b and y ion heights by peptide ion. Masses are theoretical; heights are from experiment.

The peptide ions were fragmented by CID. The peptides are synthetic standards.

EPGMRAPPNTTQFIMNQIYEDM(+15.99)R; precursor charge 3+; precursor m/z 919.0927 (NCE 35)
m/z 286.1365 (I 6) <b5++>
m/z 322.1544 (I 127) <y2>
m/z 370.1814 (I 5) <b7++>
m/z 415.1646 (I 26) <b4>
m/z 418.7078 (I 5) <b8++>
m/z 421.6893 (I 5) <y6++>
m/z 437.1813 (I 207) <y3>
m/z 526.2531 (I 55) <b10++>
m/z 542.7401 (I 20) <y8++>
m/z 566.2239 (I 389) <y4>
m/z 571.2657 (I 32) <b5>
m/z 608.2603 (I 61) <y9++>
m/z 640.8062 (I 55) <b12++>
m/z 642.3028 (I 101) <b6>
m/z 664.8023 (I 54) <y10++>
m/z 714.3405 (I 222) <b13++>
m/z 729.2872 (I 1000) <y5>
m/z 738.3365 (I 85) <y11++>
m/z 739.3556 (I 128) <b7>
m/z 770.8824 (I 218) <b14++>
m/z 802.3658 (I 102) <y12++>
m/z 836.4027 (I 461) <b15++>
m/z 836.4083 (I 461) <b8>
m/z 842.3713 (I 318) <y6>
m/z 852.8896 (I 134) <y13++>
m/z 893.4242 (I 193) <b16++>
m/z 903.4135 (I 31) <y14++>
m/z 957.4535 (I 254) <b17++>
m/z 960.4349 (I 26) <y15++>
m/z 970.4299 (I 232) <y7>
m/z 1008.9613 (I 50) <y16++>
m/z 1013.9955 (I 572) <b18++>
m/z 1051.4989 (I 17) <b10>
m/z 1057.4877 (I 171) <y17++>
m/z 1084.4728 (I 376) <y8>
m/z 1095.5272 (I 490) <b19++>
m/z 1152.5466 (I 49) <b11>
m/z 1160.0485 (I 84) <b20++>
m/z 1171.0568 (I 57) <y19++>
m/z 1215.5133 (I 467) <y9>
m/z 1217.5619 (I 147) <b21++>
m/z 1236.5770 (I 66) <y20++>
m/z 1280.6052 (I 52) <b12>
m/z 1291.0796 (I 174) <b22++>
m/z 1313.6141 (I 35) <y22++>
m/z 1328.5973 (I 170) <y10>
m/z 1427.6736 (I 18) <b13>
m/z 1475.6658 (I 84) <y11>
m/z 1603.7244 (I 61) <y12>
m/z 1671.7982 (I 7) <b15>
m/z 1785.8411 (I 8) <b16>

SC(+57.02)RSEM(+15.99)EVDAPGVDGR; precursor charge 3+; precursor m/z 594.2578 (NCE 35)
m/z 175.1190 (I 14) <y1>
m/z 232.1404 (I 164) <y2>
m/z 246.1052 (I 5) <b4++>
m/z 248.0699 (I 13) <b2>
m/z 252.1323 (I 2) <y5++>
m/z 300.6586 (I 544) <y6++>
m/z 336.1772 (I 80) <y7++>
m/z 347.1674 (I 89) <y3>
m/z 384.1442 (I 41) <b6++>
m/z 393.6907 (I 13) <y8++>
m/z 404.1711 (I 19) <b3>
m/z 443.2249 (I 40) <y9++>
m/z 446.2358 (I 76) <y4>
m/z 448.6655 (I 190) <b7++>
m/z 491.2031 (I 51) <b4>
m/z 498.1997 (I 1000) <b8++>
m/z 503.2572 (I 238) <y5>
m/z 507.7462 (I 43) <y10++>
m/z 555.7131 (I 329) <b9++>
m/z 581.2639 (I 44) <y11++>
m/z 600.3100 (I 713) <y6>
m/z 620.2457 (I 27) <b5>
m/z 639.7581 (I 144) <b11++>
m/z 668.2688 (I 55) <b12++>
m/z 671.3471 (I 195) <y7>
m/z 689.3012 (I 21) <y13++>
m/z 717.8030 (I 61) <b13++>
m/z 767.2811 (I 80) <b6>
m/z 767.3517 (I 80) <y14++>
m/z 775.3165 (I 52) <b14++>
m/z 786.3741 (I 792) <y8>
m/z 803.8272 (I 24) <b15++>
m/z 847.3671 (I 14) <y15++>
m/z 885.4424 (I 26) <y9>
m/z 896.3237 (I 66) <b7>
m/z 995.3921 (I 38) <b8>
m/z 1014.4850 (I 71) <y10>
m/z 1110.4191 (I 37) <b9>
m/z 1161.5205 (I 1) <y11>
m/z 1181.4562 (I 209) <b10>

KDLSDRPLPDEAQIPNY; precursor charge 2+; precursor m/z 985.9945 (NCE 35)
m/z 296.1241 (I 6) <y2>
m/z 357.2133 (I 9) <b3>
m/z 393.1768 (I 450) <y3>
m/z 444.2453 (I 19) <b4>
m/z 463.2587 (I 10) <b8++>
m/z 506.2609 (I 78) <y4>
m/z 559.2722 (I 68) <b5>
m/z 569.2986 (I 47) <b10++>
m/z 634.3195 (I 9) <y5>
m/z 669.3384 (I 34) <b12++>
m/z 705.3566 (I 35) <y6>
m/z 715.3734 (I 99) <b6>
m/z 733.3677 (I 159) <b13++>
m/z 764.3755 (I 27) <y13++>
m/z 789.9097 (I 575) <b14++>
m/z 812.4261 (I 40) <b7>
m/z 834.3992 (I 55) <y7>
m/z 838.4361 (I 163) <b15++>
m/z 864.4336 (I 123) <y15++>
m/z 895.4576 (I 243) <b16++>
m/z 925.5101 (I 192) <b8>
m/z 949.4261 (I 105) <y8>
m/z 1022.5629 (I 20) <b9>
m/z 1046.4789 (I 44) <y9>
m/z 1137.5898 (I 209) <b10>
m/z 1159.5630 (I 6) <y10>
m/z 1256.6157 (I 46) <y11>
m/z 1266.6324 (I 75) <b11>
m/z 1337.6696 (I 79) <b12>
m/z 1412.7168 (I 129) <y12>
m/z 1465.7281 (I 117) <b13>
m/z 1527.7438 (I 15) <y13>
m/z 1578.8123 (I 1000) <b14>
m/z 1614.7759 (I 13) <y14>
m/z 1675.8650 (I 1) <b15>
m/z 1727.8599 (I 47) <y15>
m/z 1842.8868 (I 4) <y16>

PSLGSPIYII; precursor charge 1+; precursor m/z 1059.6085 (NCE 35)
m/z 298.1761 (I 4) <b3>
m/z 355.1976 (I 41) <b4>
m/z 408.2493 (I 40) <y3>
m/z 442.2296 (I 66) <b5>
m/z 521.3334 (I 79) <y4>
m/z 539.2824 (I 91) <b6>
m/z 618.3861 (I 660) <y5>
m/z 652.3665 (I 384) <b7>
m/z 705.4182 (I 88) <y6>
m/z 762.4396 (I 37) <y7>
m/z 815.4298 (I 622) <b8>
m/z 875.5237 (I 151) <y8>
m/z 928.5139 (I 1000) <b9>
m/z 962.5557 (I 23) <y9>

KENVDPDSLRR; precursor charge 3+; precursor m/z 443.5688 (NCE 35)
m/z 166.1137 (I 3) <y2++>
m/z 175.1190 (I 48) <y1>
m/z 258.1448 (I 12) <b2>
m/z 266.1717 (I 331) <y4++>
m/z 323.6852 (I 7) <y5++>
m/z 331.2201 (I 10) <y2>
m/z 342.1716 (I 11) <b6++>
m/z 372.1878 (I 1000) <b3>
m/z 372.2116 (I 1000) <y6++>
m/z 399.6851 (I 27) <b7++>
m/z 429.7250 (I 102) <y7++>
m/z 443.2010 (I 1) <b8++>
m/z 444.3041 (I 1) <y3>
m/z 471.2562 (I 19) <b4>
m/z 479.2592 (I 27) <y8++>
m/z 531.3362 (I 23) <y4>
m/z 536.2807 (I 185) <y9++>
m/z 577.7936 (I 27) <b10++>
m/z 586.2831 (I 328) <b5>
m/z 600.8020 (I 412) <y10++>
m/z 646.3631 (I 6) <y5>
m/z 683.3359 (I 2) <b6>
m/z 743.4158 (I 11) <y6>
m/z 798.3629 (I 39) <b7>
m/z 858.4428 (I 2) <y7>
m/z 885.3948 (I 1) <b8>
m/z 957.5112 (I 1) <y8>
m/z 998.4789 (I 1) <b9>

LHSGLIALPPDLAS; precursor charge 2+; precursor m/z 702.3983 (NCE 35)
m/z 251.1503 (I 2) <b2>
m/z 290.1711 (I 2) <y3>
m/z 338.1823 (I 1) <b3>
m/z 346.7081 (I 1) <b7++>
m/z 395.2037 (I 2) <b4>
m/z 403.2502 (I 1) <b8++>
m/z 405.1980 (I 1) <y4>
m/z 500.3029 (I 1) <b10++>
m/z 502.2508 (I 15) <y5>
m/z 508.2878 (I 12) <b5>
m/z 557.8164 (I 74) <b11++>
m/z 599.3035 (I 989) <y6>
m/z 614.3585 (I 94) <b12++>
m/z 621.3719 (I 41) <b6>
m/z 645.8563 (I 9) <y13++>
m/z 649.8770 (I 293) <b13++>
m/z 692.4090 (I 54) <b7>
m/z 712.3876 (I 36) <y7>
m/z 783.4247 (I 29) <y8>
m/z 805.4930 (I 1000) <b8>
m/z 896.5088 (I 11) <y9>
m/z 902.5458 (I 18) <b9>
m/z 999.5986 (I 2) <b10>
m/z 1009.5928 (I 1) <y10>
m/z 1066.6143 (I 1) <y11>
m/z 1114.6255 (I 14) <b11>
m/z 1153.6464 (I 5) <y12>
m/z 1227.7096 (I 9) <b12>
m/z 1290.7052 (I 1) <y13>
m/z 1298.7467 (I 1) <b13>

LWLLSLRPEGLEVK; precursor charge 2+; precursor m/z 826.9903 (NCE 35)
m/z 246.1812 (I 120) <y2>
m/z 300.1707 (I 362) <b2>
m/z 375.2238 (I 52) <y3>
m/z 386.2160 (I 10) <y7++>
m/z 413.2547 (I 219) <b3>
m/z 464.2665 (I 7) <y8++>
m/z 488.3079 (I 23) <y4>
m/z 490.3080 (I 7) <b8++>
m/z 520.8086 (I 10) <y9++>
m/z 526.3388 (I 145) <b4>
m/z 545.3293 (I 256) <y5>
m/z 564.3246 (I 37) <y10++>
m/z 583.3400 (I 87) <b10++>
m/z 613.3708 (I 64) <b5>
m/z 620.8666 (I 163) <y11++>
m/z 639.8821 (I 45) <b11++>
m/z 674.3719 (I 29) <y6>
m/z 677.4086 (I 452) <y12++>
m/z 704.4034 (I 125) <b12++>
m/z 726.4549 (I 52) <b6>
m/z 753.9376 (I 137) <b13++>
m/z 770.4483 (I 294) <y13++>
m/z 771.4247 (I 639) <y7>
m/z 882.5560 (I 842) <b7>
m/z 927.5258 (I 272) <y8>
m/z 979.6088 (I 45) <b8>
m/z 1040.6099 (I 209) <y9>
m/z 1108.6514 (I 561) <b9>
m/z 1127.6418 (I 611) <y10>
m/z 1165.6729 (I 62) <b10>
m/z 1240.7260 (I 350) <y11>
m/z 1278.7568 (I 247) <b11>
m/z 1353.8101 (I 211) <y12>
m/z 1407.7994 (I 1000) <b12>
m/z 1506.8679 (I 409) <b13>
m/z 1539.8893 (I 13) <y13>

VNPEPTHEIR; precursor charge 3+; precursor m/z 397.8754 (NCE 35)
m/z 175.1190 (I 5) <y1>
m/z 214.1186 (I 1000) <b2>
m/z 277.6559 (I 6) <y4++>
m/z 288.2030 (I 32) <y2>
m/z 311.1714 (I 2) <b3>
m/z 388.1903 (I 18) <b7++>
m/z 417.2456 (I 8) <y3>
m/z 440.2140 (I 6) <b4>
m/z 441.2274 (I 25) <y7++>
m/z 452.7116 (I 7) <b8++>
m/z 509.2536 (I 2) <b9++>
m/z 546.7753 (I 147) <y9++>
m/z 554.3045 (I 5) <y4>
m/z 638.3144 (I 1) <b6>
m/z 655.3522 (I 1) <y5>
m/z 752.4050 (I 137) <y6>

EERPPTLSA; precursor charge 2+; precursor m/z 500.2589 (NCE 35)
m/z 177.0870 (I 683) <y2>
m/z 259.0925 (I 36) <b2>
m/z 290.1711 (I 150) <y3>
m/z 371.2163 (I 58) <y7++>
m/z 391.2187 (I 11) <y4>
m/z 412.2191 (I 138) <b7++>
m/z 415.1936 (I 202) <b3>
m/z 435.7376 (I 6) <y8++>
m/z 455.7351 (I 1000) <b8++>
m/z 488.2715 (I 40) <y5>
m/z 512.2463 (I 11) <b4>
m/z 585.3243 (I 208) <y6>
m/z 609.2991 (I 4) <b5>
m/z 710.3468 (I 107) <b6>
m/z 741.4254 (I 115) <y7>
m/z 823.4308 (I 487) <b7>
m/z 870.4680 (I 9) <y8>
m/z 910.4629 (I 26) <b8>